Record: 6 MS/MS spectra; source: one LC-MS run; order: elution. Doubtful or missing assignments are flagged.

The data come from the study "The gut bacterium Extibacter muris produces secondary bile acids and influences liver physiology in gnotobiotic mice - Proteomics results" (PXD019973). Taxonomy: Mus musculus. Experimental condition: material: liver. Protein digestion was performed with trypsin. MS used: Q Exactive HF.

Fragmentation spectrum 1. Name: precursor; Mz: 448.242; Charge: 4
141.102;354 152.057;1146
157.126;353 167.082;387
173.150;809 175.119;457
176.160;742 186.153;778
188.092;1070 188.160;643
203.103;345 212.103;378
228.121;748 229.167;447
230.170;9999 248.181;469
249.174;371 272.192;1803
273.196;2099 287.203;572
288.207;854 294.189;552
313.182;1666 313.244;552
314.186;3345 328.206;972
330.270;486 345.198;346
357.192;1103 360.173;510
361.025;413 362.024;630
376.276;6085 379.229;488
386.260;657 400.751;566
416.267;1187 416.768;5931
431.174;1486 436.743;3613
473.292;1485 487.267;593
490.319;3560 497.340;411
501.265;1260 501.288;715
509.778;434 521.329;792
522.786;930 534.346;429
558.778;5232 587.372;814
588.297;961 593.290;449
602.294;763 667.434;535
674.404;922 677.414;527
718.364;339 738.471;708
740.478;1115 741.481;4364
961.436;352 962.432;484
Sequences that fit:
1. (tmt)-KRNEDEDSPNK(tmt) [85%]
2. K(tmt)RNEDEDSPNK(tmt) [10%]
The fragments leave the site open.
Calculated monoisotopic mass: 1788.9372 Da
Share of listed intensity explained: 44%
Identified fragments, assuming the first: 376.276 y1; 490.319 y2; 587.372 y3; 294.189 y3^2; 674.404 y4; 379.229 b4^2; 436.743 b5^2; 501.265 b6^2; 558.778 b7^2; 602.294 b8^2; 473.292 y2-NH3; 497.340 b2-NH3; 249.174 b2-NH3^2; 593.290 b8-H2O^2; 330.270 a1; 230.170 cleaved tag

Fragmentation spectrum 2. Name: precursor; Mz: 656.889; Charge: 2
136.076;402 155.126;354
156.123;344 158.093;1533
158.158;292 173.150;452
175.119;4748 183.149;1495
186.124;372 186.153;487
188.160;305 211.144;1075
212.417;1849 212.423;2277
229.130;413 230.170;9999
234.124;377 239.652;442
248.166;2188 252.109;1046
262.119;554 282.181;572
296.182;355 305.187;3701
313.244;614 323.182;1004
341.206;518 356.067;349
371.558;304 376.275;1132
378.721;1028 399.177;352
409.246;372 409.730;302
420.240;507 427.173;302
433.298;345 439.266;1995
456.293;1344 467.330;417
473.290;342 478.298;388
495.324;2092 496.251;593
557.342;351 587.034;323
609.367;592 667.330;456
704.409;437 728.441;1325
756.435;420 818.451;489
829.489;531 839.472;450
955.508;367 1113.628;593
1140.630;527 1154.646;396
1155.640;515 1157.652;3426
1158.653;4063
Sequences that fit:
1. (tmt)-KHNFTPLAR [70%]
2. K(tmt)HNFTPLAR [20%]
The fragments leave the site open.
Identified fragments, assuming the first: 175.119 y1; 456.293 y4; 557.342 y5; 704.409 y6; 818.451 y7; 409.730 y7^2; 955.508 y8; 495.324 b2; 609.367 b3; 756.435 b4; 378.721 b4^2; 158.093 y1-NH3; 229.130 y2-NH3; 439.266 y4-NH3; 478.298 b2-NH3; 839.472 b5-H2O; 420.240 b5-H2O^2; 467.330 a2; 728.441 a4; 282.181 int. PLA; 399.177 int. HNF; 230.170 cleaved tag

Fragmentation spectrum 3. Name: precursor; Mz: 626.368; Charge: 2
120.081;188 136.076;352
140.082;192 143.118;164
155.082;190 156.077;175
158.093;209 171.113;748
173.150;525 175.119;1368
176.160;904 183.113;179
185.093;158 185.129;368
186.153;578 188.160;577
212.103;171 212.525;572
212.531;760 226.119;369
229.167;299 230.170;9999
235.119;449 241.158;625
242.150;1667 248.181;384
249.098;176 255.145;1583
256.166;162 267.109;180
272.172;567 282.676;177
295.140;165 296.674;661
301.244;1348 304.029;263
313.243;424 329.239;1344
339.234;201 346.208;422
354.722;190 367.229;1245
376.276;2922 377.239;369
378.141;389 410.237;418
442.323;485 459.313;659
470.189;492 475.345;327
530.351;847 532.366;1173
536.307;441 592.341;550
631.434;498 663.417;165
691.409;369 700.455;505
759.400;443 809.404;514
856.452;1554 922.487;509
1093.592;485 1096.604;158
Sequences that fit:
1. (tmt)-VLGSEC(cam)K(tmt) picked at isotope +1 [90%]
Calculated monoisotopic mass: 1249.7106 Da
Share of listed intensity explained: 39%
Identified fragments: 376.276 y1; 536.307 y2; 809.404 y5; 922.487 y6; 329.239 b1; 442.323 b2; 301.244 a1; 230.170 cleaved tag

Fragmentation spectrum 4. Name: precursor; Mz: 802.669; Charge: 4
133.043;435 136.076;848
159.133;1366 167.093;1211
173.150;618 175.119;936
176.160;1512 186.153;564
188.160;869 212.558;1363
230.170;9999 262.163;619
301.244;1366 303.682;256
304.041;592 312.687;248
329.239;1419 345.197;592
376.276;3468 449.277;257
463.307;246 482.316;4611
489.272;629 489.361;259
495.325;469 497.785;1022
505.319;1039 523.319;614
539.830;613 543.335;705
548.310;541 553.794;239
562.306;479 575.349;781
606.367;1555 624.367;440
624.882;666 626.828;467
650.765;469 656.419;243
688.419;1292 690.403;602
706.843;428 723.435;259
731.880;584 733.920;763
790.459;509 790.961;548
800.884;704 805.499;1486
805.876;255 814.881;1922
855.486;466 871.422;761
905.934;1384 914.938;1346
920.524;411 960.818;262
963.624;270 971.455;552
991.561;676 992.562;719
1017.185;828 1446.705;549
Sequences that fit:
1. (tmt)-VH(cam)TVRDEEC(cam)SELSMVADK(tmt)TEK(tmt) [90%]
Calculated monoisotopic mass: 3206.6520 Da
Share of listed intensity explained: 66%
Identified fragments: 376.276 y1; 505.319 y2; 606.367 y3; 963.624 y4; 482.316 y4^2; 539.830 y5^2; 575.349 y6^2; 624.882 y7^2; 690.403 y8^2; 733.920 y9^2; 790.459 y10^2; 329.239 b1; 523.319 b2; 262.163 b2^2; 624.367 b3; 312.687 b3^2; 723.435 b4; 497.785 b6^2; 562.306 b7^2; 626.828 b8^2; 706.843 b9^2; 814.881 b11^2; 871.422 b12^2; 914.938 b13^2; 489.272 b6-NH3^2; 553.794 b7-NH3^2; 805.876 b11-H2O^2; 905.934 b13-H2O^2; 971.455 b14-H2O^2; 301.244 a1; 495.325 a2; 133.043 Imm-C(cam); 230.170 cleaved tag; 790.961 y10^2 isotope

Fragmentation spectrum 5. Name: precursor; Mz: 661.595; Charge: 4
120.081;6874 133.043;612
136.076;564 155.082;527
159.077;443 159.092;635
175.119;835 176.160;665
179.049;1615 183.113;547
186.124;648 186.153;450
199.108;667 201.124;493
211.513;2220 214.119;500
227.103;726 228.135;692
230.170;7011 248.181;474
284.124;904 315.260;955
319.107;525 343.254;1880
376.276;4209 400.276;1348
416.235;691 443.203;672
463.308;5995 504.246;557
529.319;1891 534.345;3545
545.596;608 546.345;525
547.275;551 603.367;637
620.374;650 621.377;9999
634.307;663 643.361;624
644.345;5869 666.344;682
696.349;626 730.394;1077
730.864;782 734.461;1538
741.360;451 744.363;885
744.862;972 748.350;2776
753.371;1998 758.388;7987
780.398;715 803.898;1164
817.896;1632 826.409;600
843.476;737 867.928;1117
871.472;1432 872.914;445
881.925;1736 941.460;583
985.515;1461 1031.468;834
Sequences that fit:
1. (tmt)-LGEDNINVVEGNEQFISASK(tmt) with a sodium ion in place of a proton (+21.982 Da) (unlocalised) [90%]
Identified fragments: 376.276 y1; 463.308 y2; 534.345 y3; 621.377 y4; 734.461 y5; 730.864 y11^2; 780.398 y12^2; 343.254 b1; 400.276 b2; 529.319 b3; 644.345 b4; 758.388 b5; 871.472 b6; 985.515 b7; 603.367 y4-H2O; 741.360 b5-NH3; 315.260 a1; 730.394 a5; 843.476 a6; 159.077 int. SA; 183.113 int. IS-H2O; 186.124 int. NV-CO; 201.124 int. IS; 214.119 int. NV; 228.135 int. NI; 120.081 Imm-F; 230.170 cleaved tag

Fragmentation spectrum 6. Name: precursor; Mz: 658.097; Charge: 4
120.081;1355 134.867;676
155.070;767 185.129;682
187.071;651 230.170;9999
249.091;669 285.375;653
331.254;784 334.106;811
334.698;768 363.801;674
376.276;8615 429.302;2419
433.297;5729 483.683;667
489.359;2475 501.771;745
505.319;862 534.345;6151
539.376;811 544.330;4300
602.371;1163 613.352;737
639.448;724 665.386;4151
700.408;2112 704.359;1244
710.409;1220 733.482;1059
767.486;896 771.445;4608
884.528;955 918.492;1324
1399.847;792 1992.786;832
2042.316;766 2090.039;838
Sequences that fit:
1. K(tmt)ADC(cam)TITM(ox)ADSDLLALMTGK(tmt) [90%]
Calculated monoisotopic mass: 2628.3578 Da
Share of listed intensity explained: 63%
Identified fragments: 376.276 y1; 433.297 y2; 534.345 y3; 665.386 y4; 429.302 b2; 544.330 b3; 704.359 b4; 918.492 b6; 185.129 int. LA; 187.071 int. AD; 249.091 int. TM(ox); 334.106 int. M(ox)AD; 230.170 cleaved tag